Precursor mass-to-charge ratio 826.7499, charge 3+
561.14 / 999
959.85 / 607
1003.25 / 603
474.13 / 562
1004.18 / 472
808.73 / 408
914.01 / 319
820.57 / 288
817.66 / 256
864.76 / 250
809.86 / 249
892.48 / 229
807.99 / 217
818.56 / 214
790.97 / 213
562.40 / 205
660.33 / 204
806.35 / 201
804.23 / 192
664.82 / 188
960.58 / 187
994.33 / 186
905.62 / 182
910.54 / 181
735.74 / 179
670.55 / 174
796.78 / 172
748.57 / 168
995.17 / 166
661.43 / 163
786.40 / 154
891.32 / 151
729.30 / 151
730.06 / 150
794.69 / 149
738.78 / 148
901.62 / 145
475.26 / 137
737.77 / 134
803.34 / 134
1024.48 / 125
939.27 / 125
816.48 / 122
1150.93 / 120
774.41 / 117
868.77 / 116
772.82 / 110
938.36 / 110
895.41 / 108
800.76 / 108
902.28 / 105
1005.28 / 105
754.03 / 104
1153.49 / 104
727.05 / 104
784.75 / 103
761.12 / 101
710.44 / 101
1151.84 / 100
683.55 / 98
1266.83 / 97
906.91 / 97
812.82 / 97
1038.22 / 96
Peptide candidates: {"LLQDSLGGNSQTIM(ox)IAC(cam)VSPSDR": 0.99}
Elemental formula: C101H172N30O38S2 | Intensity explained: 29% | Bonds covered: 7 of 22 | Neutral mass: 2477.228 Da | Residues whose order the peaks leave open: L1-N9, S10-Q11, T12-M14, A16-C17, P20-R23
Ions assigned:
  474.13 y4
  475.26 y4 iso1
  561.14 y5
  660.33 y6
  683.55 y12++
  737.77 b14++
  790.97 y14++
  891.32 y8
  959.85 b18++
  1003.25 b19++

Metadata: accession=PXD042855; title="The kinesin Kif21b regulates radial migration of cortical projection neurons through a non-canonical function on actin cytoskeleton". The biological material was derived from Mus musculus. Conditions of this sample: material: brain cortex; time: embryonic day 18. Proteolysis was carried out with trypsin. The fragmentation method was CID, and the measurements were made on Orbitrap Exploris 480. Fragment masses are of low resolution, good to about 0.5 m/z.